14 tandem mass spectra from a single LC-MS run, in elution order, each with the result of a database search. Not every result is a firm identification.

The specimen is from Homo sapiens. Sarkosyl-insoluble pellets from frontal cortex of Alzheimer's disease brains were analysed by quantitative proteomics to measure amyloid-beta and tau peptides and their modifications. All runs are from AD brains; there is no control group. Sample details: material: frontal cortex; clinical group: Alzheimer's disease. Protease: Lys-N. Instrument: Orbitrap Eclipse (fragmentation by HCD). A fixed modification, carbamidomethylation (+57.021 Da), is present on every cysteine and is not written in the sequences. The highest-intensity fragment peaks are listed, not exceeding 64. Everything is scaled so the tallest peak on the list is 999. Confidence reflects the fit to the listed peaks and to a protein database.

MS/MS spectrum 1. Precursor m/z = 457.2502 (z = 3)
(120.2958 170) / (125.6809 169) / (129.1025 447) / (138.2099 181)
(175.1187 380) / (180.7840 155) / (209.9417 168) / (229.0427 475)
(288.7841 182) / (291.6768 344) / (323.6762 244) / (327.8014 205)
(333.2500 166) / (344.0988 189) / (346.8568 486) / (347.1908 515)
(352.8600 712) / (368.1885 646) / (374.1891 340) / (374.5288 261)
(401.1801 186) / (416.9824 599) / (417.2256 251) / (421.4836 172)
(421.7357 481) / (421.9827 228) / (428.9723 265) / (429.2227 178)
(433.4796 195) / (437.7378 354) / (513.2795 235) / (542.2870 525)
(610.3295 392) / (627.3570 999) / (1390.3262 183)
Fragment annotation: nothing assigned
Interpretation: unknown

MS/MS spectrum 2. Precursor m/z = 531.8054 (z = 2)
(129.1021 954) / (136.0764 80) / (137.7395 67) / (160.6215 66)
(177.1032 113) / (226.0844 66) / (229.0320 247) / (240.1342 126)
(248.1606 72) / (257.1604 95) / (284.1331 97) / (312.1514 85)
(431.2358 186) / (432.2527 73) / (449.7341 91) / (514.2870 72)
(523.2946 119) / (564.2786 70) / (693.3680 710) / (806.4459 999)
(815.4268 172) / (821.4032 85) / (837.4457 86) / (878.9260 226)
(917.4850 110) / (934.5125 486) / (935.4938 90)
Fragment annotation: 431.2358 [y4], 693.3680 [y6 +YV], 806.4459 [y7 +I], 934.5125 [y8 +Q], 257.1604 [b2 +KQ], 917.4850 [y8-NH3], 240.1342 [b2-NH3], 523.2946 [precursor-NH3^2], 136.0764 [imm Y]
Interpretation: KQIYVGRAQ (prob. 95%)
Chemical formula: C47H79N15O13; Explained intensity: 52%

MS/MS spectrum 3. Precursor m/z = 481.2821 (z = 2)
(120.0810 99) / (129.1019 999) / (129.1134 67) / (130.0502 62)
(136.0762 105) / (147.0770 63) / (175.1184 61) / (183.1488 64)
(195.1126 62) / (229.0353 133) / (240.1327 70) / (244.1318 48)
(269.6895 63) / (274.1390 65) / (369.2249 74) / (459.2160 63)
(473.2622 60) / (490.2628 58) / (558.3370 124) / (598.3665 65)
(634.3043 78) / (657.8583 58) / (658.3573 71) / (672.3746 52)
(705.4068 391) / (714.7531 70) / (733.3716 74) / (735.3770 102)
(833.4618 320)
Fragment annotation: 175.1184 [y1 +R], 558.3370 [y5], 705.4068 [y6 +F], 833.4618 [y7 +Q], 240.1327 [b2-NH3], 120.0810 [imm F], 129.1134 [imm R]
Interpretation: KQFAQALR (prob. 95%)
Chemical formula: C43H72N14O11; Explained intensity: 31%

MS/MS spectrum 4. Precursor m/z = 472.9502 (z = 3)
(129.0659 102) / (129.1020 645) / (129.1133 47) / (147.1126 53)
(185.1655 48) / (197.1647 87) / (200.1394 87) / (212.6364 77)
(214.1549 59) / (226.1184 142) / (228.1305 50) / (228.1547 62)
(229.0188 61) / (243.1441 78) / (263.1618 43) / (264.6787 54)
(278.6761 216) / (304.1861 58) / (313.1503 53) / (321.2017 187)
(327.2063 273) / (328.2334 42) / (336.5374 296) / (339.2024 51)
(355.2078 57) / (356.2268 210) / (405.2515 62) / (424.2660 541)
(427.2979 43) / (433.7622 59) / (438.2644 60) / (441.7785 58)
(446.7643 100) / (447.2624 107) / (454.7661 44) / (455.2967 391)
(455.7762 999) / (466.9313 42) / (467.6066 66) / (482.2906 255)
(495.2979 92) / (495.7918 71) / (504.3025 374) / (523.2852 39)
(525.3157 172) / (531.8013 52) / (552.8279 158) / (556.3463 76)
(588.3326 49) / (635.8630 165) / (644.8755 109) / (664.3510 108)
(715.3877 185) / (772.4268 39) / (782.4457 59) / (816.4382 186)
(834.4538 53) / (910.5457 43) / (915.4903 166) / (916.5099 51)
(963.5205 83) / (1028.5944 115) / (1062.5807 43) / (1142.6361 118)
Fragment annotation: 147.1126 [y1 +K], 664.3510 [y6], 963.5205 [y9 +GNK], 1062.5807 [y10 +V], 531.8013 [y10^2], 588.3326 [y11^2 +L], 644.8755 [y12^2 +L], 635.8630 [b12^2], 129.1020 [y1-H2O], 523.2852 [y10-NH3^2]
Interpretation: KLLVGNKSDLTTK (prob. 80%)

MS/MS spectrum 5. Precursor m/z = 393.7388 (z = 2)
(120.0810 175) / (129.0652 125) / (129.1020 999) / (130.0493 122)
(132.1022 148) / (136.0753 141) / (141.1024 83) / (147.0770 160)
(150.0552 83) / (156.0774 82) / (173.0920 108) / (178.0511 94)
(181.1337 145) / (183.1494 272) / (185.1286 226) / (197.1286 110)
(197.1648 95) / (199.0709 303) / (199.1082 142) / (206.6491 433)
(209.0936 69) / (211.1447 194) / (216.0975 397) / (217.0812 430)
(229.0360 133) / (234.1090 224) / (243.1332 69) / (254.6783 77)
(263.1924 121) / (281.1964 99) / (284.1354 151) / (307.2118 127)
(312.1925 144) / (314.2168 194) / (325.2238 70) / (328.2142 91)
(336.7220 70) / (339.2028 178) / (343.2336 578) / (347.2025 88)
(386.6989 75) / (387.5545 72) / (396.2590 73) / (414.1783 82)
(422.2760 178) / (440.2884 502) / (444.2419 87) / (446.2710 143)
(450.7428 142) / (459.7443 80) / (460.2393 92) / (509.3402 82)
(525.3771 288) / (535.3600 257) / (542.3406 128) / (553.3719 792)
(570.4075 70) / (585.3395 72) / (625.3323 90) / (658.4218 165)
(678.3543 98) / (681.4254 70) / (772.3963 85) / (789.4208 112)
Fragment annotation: 234.1090 [y2 +QS], 444.2419 [y4 +PI], 343.2336 [b3 +KIT], 440.2884 [b4 +P], 553.3719 [b5 +I], 681.4254 [b6 +Q], 216.0975 [y2-H2O], 217.0812 [y2-NH3], 325.2238 [b3-H2O], 422.2760 [b4-H2O], 535.3600 [b5-H2O], 525.3771 [a5], 312.1925 [internal-ITP], 339.2028 [internal-PIQ]
Interpretation: KITPIQS (prob. 65%)

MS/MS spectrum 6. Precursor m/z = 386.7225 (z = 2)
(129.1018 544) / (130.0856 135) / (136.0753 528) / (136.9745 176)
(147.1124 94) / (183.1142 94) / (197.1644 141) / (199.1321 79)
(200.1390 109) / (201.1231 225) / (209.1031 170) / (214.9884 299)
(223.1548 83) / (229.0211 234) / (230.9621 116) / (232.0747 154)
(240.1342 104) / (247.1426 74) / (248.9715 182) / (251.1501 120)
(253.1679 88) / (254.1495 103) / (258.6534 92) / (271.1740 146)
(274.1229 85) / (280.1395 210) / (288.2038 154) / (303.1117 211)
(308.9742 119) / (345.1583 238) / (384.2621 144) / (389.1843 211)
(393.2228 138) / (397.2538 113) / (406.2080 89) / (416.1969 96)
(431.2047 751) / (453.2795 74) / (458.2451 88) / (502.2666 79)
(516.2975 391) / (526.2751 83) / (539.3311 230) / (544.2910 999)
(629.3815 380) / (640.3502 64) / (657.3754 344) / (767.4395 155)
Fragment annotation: 502.2666 [y4], 200.1390 [b2 +KA], 271.1740 [b3 +A], 431.2047 [b4 +C], 544.2910 [b5 +L], 657.3754 [b6 +L], 183.1142 [b2-NH3], 253.1679 [b3-H2O], 254.1495 [b3-NH3], 526.2751 [b5-H2O], 640.3502 [b6-NH3], 516.2975 [a5], 629.3815 [a6], 303.1117 [internal-AAC], 345.1583 [internal-ACL], 416.1969 [internal-AACL], 458.2451 [internal-ACLL]
Interpretation: KAACLLP (prob. 90%)
Chemical formula: C34H61N9O9S; Explained intensity: 45%

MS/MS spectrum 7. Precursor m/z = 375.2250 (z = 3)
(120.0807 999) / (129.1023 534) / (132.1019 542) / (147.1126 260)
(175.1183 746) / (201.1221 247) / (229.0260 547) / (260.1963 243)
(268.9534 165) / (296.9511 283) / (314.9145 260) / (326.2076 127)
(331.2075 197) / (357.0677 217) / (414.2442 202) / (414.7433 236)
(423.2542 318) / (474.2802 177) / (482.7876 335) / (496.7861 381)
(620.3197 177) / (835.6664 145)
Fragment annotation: 132.1019 [y1 +L], 129.1023 [b2^2 +KK], 331.2075 [b5^2 +FRT], 423.2542 [b7^2 +PS], 496.7861 [b8^2 +F], 414.2442 [b7-H2O^2], 414.7433 [b7-NH3^2], 120.0807 [imm F]
Interpretation: KKFRTPSFL (prob. 85%)
Chemical formula: C54H86N14O12; Explained intensity: 46%

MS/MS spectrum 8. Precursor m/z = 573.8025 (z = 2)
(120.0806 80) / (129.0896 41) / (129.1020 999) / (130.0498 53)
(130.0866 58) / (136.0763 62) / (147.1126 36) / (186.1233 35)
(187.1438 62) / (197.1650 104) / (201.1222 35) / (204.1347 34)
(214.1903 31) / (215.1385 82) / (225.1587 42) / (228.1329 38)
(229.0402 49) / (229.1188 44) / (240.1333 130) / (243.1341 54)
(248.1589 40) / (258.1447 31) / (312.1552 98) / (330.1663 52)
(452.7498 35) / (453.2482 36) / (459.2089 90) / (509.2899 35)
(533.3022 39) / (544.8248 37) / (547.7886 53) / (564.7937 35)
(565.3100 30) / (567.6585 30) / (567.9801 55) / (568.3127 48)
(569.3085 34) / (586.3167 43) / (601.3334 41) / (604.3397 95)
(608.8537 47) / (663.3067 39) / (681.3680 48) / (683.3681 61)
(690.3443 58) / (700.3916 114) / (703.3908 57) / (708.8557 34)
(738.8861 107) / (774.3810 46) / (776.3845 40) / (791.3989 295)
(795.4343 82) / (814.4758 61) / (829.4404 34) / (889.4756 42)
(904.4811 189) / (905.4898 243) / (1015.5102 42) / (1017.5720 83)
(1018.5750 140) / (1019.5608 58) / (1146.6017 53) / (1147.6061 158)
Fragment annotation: 601.3334 [b6], 700.3916 [b7 +V], 829.4404 [b8 +E], 1015.5102 [b10 +AD], 229.1188 [y2-H2O], 228.1329 [b5-H2O^2], 683.3681 [b7-NH3], 564.7937 [precursor-H2O^2], 1146.6017 [precursor]
Interpretation: KASVSQVEADL (prob. 70%)

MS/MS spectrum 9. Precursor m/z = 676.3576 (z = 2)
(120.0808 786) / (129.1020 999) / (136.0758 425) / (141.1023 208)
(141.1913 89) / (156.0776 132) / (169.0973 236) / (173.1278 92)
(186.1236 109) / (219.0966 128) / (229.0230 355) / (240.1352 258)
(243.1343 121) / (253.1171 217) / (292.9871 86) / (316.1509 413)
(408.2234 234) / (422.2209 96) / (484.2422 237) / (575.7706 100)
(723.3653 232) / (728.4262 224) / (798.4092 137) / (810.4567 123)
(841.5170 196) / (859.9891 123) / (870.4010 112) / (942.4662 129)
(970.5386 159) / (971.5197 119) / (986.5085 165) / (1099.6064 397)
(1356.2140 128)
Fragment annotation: 253.1171 [y2 +FS], 728.4262 [b6], 841.5170 [b7 +L], 970.5386 [b8 +E], 1099.6064 [b9 +E], 120.0808 [imm F]
Interpretation: KTKEQILEEFS (prob. 90%)
Chemical formula: C60H98N14O21; Explained intensity: 26%

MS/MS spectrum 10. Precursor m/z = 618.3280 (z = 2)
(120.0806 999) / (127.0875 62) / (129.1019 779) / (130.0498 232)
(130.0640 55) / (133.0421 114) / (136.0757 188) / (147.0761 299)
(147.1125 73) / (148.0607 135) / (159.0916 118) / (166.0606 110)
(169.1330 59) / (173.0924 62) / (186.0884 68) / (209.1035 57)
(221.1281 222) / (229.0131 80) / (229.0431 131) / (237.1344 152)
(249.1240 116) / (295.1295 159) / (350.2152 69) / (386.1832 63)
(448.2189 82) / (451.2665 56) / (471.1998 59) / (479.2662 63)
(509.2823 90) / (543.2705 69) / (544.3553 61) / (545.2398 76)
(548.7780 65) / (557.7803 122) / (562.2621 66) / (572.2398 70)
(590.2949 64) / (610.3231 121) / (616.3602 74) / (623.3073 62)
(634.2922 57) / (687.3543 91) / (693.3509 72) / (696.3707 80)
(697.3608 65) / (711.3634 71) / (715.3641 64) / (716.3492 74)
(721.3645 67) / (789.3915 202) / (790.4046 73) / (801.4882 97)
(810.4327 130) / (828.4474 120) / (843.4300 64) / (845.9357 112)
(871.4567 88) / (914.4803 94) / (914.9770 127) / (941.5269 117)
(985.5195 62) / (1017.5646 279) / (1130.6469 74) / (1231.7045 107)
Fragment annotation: 148.0607 [y1 +E], 295.1295 [y2 +F], 715.3641 [b6], 828.4474 [b7 +L], 941.5269 [b8 +L], 130.0498 [y1-H2O], 610.3231 [b5-H2O], 810.4327 [b7-H2O], 120.0806 [imm F]
Interpretation: KELEQSLLFE (prob. 90%)
Chemical formula: C56H90N12O19; Explained intensity: 26%

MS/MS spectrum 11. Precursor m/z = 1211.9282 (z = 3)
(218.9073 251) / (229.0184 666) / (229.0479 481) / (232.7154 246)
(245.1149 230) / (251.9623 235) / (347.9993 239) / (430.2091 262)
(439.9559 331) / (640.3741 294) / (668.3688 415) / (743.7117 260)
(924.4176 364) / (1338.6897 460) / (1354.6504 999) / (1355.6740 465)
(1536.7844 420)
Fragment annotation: 924.4176 [y8], 1354.6504 [y12], 668.3688 [b7], 1338.6897 [b14], 1536.7844 [b16 +PT], 1355.6740 [b27^2], 640.3741 [a7]
Interpretation: KAPSANVPQSSAISPTPEISSETPGYIYSSNFHAV (prob. 60%)

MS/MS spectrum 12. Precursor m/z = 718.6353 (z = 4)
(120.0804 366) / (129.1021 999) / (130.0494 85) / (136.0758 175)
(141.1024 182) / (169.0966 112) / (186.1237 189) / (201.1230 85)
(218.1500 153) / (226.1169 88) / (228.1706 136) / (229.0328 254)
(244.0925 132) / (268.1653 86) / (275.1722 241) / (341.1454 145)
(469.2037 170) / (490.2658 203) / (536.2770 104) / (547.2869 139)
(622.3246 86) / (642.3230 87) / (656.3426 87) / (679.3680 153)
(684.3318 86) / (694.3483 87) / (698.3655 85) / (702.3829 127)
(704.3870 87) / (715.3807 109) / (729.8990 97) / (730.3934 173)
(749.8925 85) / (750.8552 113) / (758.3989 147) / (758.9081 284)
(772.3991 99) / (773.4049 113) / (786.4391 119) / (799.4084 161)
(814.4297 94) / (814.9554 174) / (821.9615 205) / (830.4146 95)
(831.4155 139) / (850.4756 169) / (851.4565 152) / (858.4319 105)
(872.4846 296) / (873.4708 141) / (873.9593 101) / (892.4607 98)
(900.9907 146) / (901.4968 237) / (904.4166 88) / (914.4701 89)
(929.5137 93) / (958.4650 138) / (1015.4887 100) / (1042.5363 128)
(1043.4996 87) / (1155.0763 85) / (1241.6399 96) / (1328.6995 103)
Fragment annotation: 275.1722 [y2 +QK], 536.2770 [y9^2], 901.4968 [b8], 900.9907 [b16^2], 129.1021 [y1-H2O], 622.3246 [y5-H2O], 656.3426 [b6-H2O], 136.0758 [imm Y]
Interpretation: KTALEMARTAVYSLHKSSTREHVQK (prob. 60%); alternatively LYNVDPTIRERELREREIRERE (prob. 5%)
More than one peptide fits the precursor and some of the fragments.

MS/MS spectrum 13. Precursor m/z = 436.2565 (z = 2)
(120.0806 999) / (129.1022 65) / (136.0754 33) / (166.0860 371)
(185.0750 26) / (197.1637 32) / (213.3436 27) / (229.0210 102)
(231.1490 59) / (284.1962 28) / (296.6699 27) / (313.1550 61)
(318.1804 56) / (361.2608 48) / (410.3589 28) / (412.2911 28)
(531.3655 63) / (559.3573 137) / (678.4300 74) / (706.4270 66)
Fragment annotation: 166.0860 [y1 +F], 313.1550 [y2 +F], 412.2911 [b4], 559.3573 [b5 +F], 706.4270 [b6 +F], 531.3655 [a5], 678.4300 [a6], 284.1962 [internal-ILG], 318.1804 [internal-LGF], 120.0806 [imm F]
Interpretation: KILGFFF (prob. 75%)

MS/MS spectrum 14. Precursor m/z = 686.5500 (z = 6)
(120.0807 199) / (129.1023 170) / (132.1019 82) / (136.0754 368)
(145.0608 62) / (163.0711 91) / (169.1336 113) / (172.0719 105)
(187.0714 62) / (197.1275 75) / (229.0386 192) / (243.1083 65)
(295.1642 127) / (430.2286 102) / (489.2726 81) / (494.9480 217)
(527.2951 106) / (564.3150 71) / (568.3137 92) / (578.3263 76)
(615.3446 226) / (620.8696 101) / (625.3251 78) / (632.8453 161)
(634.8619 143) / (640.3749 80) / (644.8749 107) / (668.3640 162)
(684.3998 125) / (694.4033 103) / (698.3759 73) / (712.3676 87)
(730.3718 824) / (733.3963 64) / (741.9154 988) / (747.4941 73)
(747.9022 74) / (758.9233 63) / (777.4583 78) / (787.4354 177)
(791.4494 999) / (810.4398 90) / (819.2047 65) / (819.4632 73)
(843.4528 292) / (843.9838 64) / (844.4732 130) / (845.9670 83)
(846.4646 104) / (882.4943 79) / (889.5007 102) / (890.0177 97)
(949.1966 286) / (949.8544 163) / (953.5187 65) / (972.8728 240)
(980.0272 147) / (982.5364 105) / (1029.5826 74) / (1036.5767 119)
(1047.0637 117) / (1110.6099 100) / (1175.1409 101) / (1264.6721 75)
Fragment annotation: nothing assigned
Interpretation: unassigned